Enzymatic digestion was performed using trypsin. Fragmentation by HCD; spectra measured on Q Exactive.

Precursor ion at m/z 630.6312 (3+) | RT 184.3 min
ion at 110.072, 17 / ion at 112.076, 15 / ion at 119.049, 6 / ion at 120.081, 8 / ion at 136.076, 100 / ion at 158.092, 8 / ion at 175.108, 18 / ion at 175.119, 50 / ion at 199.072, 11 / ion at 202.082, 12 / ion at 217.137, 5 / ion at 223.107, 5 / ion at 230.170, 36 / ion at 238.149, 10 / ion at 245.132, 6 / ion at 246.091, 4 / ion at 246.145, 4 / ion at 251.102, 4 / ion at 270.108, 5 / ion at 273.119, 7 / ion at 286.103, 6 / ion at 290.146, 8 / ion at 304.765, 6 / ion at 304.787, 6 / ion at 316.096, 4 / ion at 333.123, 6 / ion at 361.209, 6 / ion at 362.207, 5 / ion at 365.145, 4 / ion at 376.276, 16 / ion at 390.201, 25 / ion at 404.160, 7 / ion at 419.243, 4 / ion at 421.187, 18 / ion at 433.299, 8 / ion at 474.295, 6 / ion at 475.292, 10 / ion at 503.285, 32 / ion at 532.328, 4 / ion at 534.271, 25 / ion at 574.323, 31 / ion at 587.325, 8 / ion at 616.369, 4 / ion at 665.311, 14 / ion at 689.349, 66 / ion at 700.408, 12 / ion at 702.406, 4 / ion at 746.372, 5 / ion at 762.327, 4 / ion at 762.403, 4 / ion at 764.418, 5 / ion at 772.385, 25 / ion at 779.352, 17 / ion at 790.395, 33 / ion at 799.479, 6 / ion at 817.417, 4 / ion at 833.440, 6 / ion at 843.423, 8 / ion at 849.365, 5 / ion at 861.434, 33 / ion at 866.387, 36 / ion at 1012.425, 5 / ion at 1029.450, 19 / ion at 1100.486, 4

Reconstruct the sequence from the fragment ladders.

The neutral mass of the precursor (m/z 630.6312, 3+) is 1888.872 Da.

The y series goes from the C-terminus, and its starting value is water plus a proton (19.018):
y1 175.119: +156.101 = R
y2 290.146: +115.027 = D
y3 421.187: +131.041 = M
y4 534.271: +113.084 = L/I
y5 665.311: +131.040 = M
y6 779.352: +114.041 = N
y7 866.387: +87.035 = S
y8 1029.450: +163.063 = Y
y9 1100.486: +71.036 = A
From the end of the y ladder to the whole peptide (MH+): 789.39 = a gap that this step does not resolve

b series, read from the N-terminus, beginning at a proton (1.007):
b1 390.201: +389.194 = C(+57.02) with the terminal +229.16
b2 503.285: +113.084 = L/I
b3 574.323: +71.038 = A
b4 689.349: +115.026 = D
b5 790.395: +101.046 = T
b6 861.434: +71.039 = A

The peptide assignment is [+229.1629]-C[+57.0215]IADTAYSNMLMDR, for which the calculated mass is 1888.868 Da. Telling L from I takes more than these masses.

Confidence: 0.99
Matched peaks:
ion	m/z
immonium Y	136.076
y1-NH3	158.092
y1	175.119
internal SN	202.082
internal ML-CO	217.137
internal YS-CO	223.107
cleaved tag	230.170
internal ML	245.132
internal NM	246.091
internal YS	251.102
y2-NH3	273.119
y2	290.146
internal SNM	333.123
a1	362.207
internal YSN	365.145
b1	390.201
y3-NH3	404.160
y3	421.187
a2	475.292
b2	503.285
y4	534.271
b3	574.323
y5	665.311
b4	689.349
y6-NH3	762.327
a5	762.403
b5-H2O	772.385
y6	779.352
b5	790.395
a6	833.440
b6-H2O	843.423
y7-NH3	849.365
b6	861.434
y7	866.387
y8-NH3	1012.425
y8	1029.450
y9	1100.486